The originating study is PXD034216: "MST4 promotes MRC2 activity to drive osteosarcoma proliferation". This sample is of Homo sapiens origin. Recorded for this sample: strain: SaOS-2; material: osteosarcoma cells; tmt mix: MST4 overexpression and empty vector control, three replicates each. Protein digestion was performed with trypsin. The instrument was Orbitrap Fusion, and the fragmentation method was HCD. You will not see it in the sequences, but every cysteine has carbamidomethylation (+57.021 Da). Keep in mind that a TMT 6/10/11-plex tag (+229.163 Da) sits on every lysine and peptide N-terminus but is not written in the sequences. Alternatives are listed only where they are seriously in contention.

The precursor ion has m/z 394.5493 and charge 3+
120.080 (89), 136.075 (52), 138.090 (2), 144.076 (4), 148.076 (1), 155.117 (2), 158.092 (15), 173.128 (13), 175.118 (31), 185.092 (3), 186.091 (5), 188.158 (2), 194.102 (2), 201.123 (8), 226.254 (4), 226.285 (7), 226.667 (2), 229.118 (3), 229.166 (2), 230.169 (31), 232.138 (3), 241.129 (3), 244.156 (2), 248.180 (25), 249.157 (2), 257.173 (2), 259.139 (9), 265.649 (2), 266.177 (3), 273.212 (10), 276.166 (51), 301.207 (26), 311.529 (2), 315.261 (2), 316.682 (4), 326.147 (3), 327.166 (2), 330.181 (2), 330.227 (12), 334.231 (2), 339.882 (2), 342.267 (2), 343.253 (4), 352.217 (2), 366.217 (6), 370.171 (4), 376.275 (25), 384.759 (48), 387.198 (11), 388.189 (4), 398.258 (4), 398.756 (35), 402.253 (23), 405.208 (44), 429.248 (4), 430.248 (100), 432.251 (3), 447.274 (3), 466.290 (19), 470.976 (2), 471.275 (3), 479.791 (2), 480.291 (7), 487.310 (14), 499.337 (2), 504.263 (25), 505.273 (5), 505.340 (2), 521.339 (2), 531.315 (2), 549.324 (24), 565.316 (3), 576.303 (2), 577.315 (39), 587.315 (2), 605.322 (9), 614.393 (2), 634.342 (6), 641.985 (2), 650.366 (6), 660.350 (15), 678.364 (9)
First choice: AEFTVETR 0.99
Modifications: only the fixed ones
Molecular formula: C49[13C]4H85N12[15N]O17
Explained intensity: 59%
Bond coverage: 7 of 7
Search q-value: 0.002
Protein match: Filamin-A (FLNA, P21333)
Protein's organism: Homo sapiens
Stretches of unproven order: none
Marked peaks: 120.080 immonium F, 158.092 y1-NH3+, 173.128 internal-TV-CO, 175.118 y1+, 194.102 y3-H2O++, 201.123 internal-TV, 229.118 internal-VE, 230.169 cleaved tag, 259.139 y2-NH3+, 273.212 a1+, 276.166 y2+, 301.207 b1+, 387.198 y3-H2O+, 402.253 a2+, 405.208 y3+, 430.248 b2+, 549.324 a3+, 577.315 b3+, 587.315 y5-H2O+, 605.322 y5+, 650.366 a4+, 660.350 b4-H2O+, 678.364 b4+